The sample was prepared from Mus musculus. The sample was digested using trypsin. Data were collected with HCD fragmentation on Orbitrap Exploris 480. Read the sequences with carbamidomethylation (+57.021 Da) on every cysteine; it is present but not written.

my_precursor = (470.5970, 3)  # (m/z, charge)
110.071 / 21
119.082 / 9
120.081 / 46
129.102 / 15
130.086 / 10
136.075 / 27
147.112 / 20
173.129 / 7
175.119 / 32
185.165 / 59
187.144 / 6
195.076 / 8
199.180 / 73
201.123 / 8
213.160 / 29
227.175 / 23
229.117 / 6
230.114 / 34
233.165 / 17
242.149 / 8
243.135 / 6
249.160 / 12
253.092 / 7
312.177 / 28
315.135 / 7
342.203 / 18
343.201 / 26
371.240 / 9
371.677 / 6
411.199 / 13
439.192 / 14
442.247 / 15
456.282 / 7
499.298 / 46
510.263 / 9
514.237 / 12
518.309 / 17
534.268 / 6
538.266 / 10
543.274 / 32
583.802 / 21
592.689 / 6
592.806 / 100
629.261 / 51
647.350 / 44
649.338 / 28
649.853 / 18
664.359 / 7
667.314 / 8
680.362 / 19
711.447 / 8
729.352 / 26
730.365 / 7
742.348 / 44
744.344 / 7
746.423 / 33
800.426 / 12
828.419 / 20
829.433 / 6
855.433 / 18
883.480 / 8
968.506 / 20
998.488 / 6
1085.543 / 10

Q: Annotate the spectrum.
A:
175.12,y1
312.18,y2
514.24,y4
629.26,y5
315.14,y5++
742.35,y6
371.68,y6++
855.43,y7
968.51,y8
213.16,b2
647.35,y11-NH3++
185.17,a2
342.20,int LLN(+0.98)
456.28,int LTQL
110.07,H immonium

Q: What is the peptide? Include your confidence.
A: VLTQLLLN(+0.98)SDHR (prob. 0.99)

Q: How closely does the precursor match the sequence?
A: Taking 470.5964 as the calculated m/z, the error equals +1.2 ppm.